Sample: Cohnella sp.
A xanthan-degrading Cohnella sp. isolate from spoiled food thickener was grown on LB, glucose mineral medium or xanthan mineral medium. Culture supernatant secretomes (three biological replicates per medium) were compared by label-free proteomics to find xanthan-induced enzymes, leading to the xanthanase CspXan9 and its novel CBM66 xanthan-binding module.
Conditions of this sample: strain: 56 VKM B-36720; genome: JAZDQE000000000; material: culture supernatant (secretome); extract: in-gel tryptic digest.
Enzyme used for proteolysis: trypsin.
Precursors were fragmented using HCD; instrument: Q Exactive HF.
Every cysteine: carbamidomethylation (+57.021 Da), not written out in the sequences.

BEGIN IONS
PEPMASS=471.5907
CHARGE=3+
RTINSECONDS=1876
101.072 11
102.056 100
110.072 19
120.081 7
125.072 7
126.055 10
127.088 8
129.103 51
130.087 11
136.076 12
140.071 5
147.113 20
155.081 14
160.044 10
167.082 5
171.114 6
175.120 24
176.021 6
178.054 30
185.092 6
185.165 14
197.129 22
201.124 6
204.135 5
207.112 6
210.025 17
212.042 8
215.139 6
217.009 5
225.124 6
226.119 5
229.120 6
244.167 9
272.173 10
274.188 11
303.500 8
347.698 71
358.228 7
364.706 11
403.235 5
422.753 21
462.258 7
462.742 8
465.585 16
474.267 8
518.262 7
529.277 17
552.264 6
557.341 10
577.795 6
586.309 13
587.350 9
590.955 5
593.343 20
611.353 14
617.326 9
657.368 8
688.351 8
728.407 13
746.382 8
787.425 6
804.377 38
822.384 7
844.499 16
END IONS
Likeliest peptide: QLNDTIAKEQPR, 99%
Error: +5.9 ppm | Bond coverage: 6 of 11 | Precursor neutral mass: 1411.750 Da
Ion assignments:
  175.120 y1 +R
  272.173 y2 +P
  529.277 y4 +EQ
  657.368 y5 +K
  728.407 y6 +A
  364.706 y6++
  586.309 y10++
  577.795 y10-NH3++
  225.124 b2-NH3
  101.072 a1
  465.585 precursor-H2O+++
  102.056 imm. E